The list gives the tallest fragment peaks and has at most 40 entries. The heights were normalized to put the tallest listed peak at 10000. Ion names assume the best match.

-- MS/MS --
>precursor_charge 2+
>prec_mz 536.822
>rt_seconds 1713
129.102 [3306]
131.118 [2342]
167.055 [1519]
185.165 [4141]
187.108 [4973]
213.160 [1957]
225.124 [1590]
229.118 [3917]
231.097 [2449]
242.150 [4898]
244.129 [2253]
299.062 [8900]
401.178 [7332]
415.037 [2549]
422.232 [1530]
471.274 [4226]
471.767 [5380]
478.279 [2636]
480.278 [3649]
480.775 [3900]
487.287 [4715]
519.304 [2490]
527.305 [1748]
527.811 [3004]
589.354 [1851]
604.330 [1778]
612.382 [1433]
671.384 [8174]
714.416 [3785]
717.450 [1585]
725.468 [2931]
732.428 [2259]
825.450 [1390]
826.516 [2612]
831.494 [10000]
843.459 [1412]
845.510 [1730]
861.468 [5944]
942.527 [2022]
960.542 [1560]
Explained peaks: 589.354 is y5, 717.450 is y6, 831.494 is y7, 480.278 is y8 2+, 242.150 is b2, 612.382 is b5, 725.468 is b6, 826.516 is b7, 478.279 is b8 2+, 229.118 is y2-H2O, 942.527 is y8-NH3, 471.274 is y8-H2O 2+, 471.767 is y8-NH3 2+, 225.124 is b2-NH3, 527.811 is parent-H2O 2+, 480.775 is y8 2+ isotope
Proposed sequence: IQNKKITEV
ID confidence: 99%
Elemental formula: C47H85N13O15
Calculated monoisotopic mass: 1071.6288 Da
Cleavages seen: 8 of 8
From protein: Apolipoprotein B-100 (APOB, P04114)

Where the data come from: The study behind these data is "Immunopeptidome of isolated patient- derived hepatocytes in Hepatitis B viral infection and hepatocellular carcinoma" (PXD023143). The sample material stems from Homo sapiens. Conditions of this sample: extract: HLA-I bound peptides (immunoprecipitation). A protease was not used on the sample before the peptides were measured. Run on Orbitrap Fusion Lumos, fragmented with HCD.